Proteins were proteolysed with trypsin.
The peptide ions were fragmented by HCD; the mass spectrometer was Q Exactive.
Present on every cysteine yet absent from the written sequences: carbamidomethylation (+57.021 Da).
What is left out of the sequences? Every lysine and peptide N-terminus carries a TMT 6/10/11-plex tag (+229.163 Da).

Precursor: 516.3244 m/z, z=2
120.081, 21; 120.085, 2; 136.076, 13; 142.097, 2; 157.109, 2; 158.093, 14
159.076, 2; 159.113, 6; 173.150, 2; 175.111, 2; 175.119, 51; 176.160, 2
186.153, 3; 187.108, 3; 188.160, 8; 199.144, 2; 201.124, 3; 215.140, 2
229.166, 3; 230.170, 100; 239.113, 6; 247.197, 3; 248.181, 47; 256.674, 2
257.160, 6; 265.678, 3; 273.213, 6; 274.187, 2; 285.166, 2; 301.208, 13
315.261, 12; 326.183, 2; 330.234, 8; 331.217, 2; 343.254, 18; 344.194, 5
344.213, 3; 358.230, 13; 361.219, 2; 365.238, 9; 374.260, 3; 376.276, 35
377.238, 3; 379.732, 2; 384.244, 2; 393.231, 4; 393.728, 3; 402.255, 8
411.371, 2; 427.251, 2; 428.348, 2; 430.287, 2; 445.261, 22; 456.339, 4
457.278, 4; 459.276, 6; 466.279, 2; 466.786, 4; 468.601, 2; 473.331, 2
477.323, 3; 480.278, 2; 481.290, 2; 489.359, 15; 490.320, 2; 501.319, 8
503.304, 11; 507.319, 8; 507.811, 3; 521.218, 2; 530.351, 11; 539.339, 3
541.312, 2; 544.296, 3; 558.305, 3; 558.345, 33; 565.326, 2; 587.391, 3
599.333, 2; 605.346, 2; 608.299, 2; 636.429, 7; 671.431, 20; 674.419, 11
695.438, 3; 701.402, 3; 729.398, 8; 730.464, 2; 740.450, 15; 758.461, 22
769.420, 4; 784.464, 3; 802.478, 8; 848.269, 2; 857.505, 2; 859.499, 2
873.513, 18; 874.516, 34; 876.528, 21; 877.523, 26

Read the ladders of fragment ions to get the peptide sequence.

The neutral mass of the precursor (m/z 516.3244, 2+) is 1030.634 Da.

y ladder (C-terminus first), start = water + proton (19.018):
y1 175.119: +156.101 = R
y2 274.187: +99.068 = V
y3 361.219: +87.032 = S
y5 587.391: +226.172 = a gap consistent with L/I + L/I
y6 674.419: +87.028 = S
How far from the last y ion to MH+? 357.22 = Q with the terminal +229.16

Start at 1.007 (a proton) and follow the b series from the N-terminus:
b1 358.230: +357.223 = Q with the terminal +229.16
b2 445.261: +87.031 = S
b3 558.345: +113.084 = L/I
b4 671.431: +113.086 = L/I
b5 758.461: +87.030 = S
From the end of the b ladder to the whole peptide (MH+, less water): 255.17 = a gap, perhaps R + V

matched_peptide = QSILSVR; calculated_mass = 1030.634 Da. The masses do not tell L from I, so that choice is not read from the ladders.

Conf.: 98%
Assignments: y1-H2O (157.109) | y1-NH3 (158.093) | y1 (175.119) | intact tag (230.170) | y2-NH3 (257.160) | y2 (274.187) | a1 (330.234) | y3-NH3 (344.194) | b1 (358.230) | y3 (361.219) | b2-H2O (427.251) | b2 (445.261) | y4-NH3 (457.278) | prec-H2O++ (507.319) | prec-NH3++ (507.811) | a3 (530.351) | b3 (558.345) | y5 (587.391) | b4 (671.431) | y6 (674.419) | a5 (730.464) | b5-H2O (740.450) | b5 (758.461)